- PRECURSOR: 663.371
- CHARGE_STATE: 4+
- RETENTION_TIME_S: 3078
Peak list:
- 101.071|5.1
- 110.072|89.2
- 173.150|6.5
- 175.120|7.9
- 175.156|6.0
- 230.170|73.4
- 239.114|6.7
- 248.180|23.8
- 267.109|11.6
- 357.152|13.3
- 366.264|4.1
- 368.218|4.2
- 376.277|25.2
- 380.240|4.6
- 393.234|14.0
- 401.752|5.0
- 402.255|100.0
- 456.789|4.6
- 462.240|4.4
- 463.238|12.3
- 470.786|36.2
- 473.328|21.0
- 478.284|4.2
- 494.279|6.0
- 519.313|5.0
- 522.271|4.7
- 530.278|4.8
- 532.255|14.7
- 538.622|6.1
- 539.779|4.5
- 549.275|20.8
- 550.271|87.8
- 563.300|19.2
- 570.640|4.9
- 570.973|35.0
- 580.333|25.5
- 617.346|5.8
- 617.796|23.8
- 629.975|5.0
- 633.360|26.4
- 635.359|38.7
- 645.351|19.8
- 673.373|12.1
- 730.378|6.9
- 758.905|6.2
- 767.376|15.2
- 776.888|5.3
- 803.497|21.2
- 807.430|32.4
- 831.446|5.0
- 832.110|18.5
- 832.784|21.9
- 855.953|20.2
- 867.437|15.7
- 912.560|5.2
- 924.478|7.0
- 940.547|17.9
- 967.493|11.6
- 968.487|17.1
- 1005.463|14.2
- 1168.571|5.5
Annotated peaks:
376.28 y1+
473.33 y2+
633.36 y3+
1005.46 y6+
758.91 y9++
807.43 y10++
538.62 y10+++
855.95 y11++
570.97 y11+++
924.48 y12++
803.50 b3+
402.26 b3++
940.55 b4+
470.79 b4++
519.31 b5++
673.37 b12+++
730.38 y4-H2O+
912.56 a4+
110.07 imm. H
230.17 cleaved tag
Proposed sequence: (+229.16)-K(+229.16)TDHPPGPK(+229.16)PC(+57.02)DC(+57.02)PK(+229.16)
Estimated confidence: 99%
Other candidates: n/a
Mods: a TMT 6/10/11-plex tag on the N-terminus, a TMT 6/10/11-plex tag on K1, a TMT 6/10/11-plex tag on K9, carbamidomethylation on C11, carbamidomethylation on C13 and a TMT 6/10/11-plex tag on K15; Formula: C105[13C]16H196N26[15N]4O31S2; Explained intensity: 51%; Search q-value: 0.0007; Order taken from the database: K1-D3, G7-K9, P10-D12

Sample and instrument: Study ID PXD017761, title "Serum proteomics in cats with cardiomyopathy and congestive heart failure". The biological source of the sample is Felis catus. Sample details: material: serum. Digestion enzyme: trypsin. The experiment used Q Exactive as its mass spectrometer.